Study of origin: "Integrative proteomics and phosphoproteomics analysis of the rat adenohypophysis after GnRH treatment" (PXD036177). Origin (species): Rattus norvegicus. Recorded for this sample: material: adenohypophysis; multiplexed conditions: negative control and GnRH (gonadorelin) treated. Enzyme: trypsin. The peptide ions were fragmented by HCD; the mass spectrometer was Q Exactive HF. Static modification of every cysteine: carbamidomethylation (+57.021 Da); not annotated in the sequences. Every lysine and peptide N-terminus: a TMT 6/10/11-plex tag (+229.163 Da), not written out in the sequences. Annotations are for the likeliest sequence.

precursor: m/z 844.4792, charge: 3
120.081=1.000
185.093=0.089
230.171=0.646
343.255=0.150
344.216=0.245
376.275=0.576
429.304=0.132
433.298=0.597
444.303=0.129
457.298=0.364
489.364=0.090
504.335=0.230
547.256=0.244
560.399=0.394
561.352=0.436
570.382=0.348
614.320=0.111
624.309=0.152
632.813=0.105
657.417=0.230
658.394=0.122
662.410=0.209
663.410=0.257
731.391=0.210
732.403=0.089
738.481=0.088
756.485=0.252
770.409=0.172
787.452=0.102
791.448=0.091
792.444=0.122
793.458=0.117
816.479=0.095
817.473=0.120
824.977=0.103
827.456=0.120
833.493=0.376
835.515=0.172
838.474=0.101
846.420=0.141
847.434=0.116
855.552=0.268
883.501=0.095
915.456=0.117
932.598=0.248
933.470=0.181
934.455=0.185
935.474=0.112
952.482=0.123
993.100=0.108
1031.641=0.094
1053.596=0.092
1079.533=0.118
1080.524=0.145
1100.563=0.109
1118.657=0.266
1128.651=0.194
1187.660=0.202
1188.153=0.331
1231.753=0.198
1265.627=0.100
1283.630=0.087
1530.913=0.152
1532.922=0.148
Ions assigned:
- y1+, 376.275
- y4+, 770.409
- y5+, 883.501
- y7+, 1053.596
- y13++, 993.100
- b3+, 547.256
- b5+, 731.391
- b8++, 658.394
- b11++, 824.977
- b11-NH3++, 816.479
- precursor-H2O+++, 838.474
- imm(F), 120.081
- whole tag, 230.171
Sequence: SDDALLKNYGLLSCFK
Conf.: high
Runners-up: nothing close
Modifications: only the fixed ones; Chemical formula: C106[13C]12H190N23[15N]3O32S; Calculated monoisotopic mass: 2530.4074 Da; Share of listed intensity explained: 27%; Bond coverage: 7 of 15; Protein match: Somatotropin (Gh1, P01244); Residues: 176-191; Organism: Rattus norvegicus; Observed mass: 2530.416 Da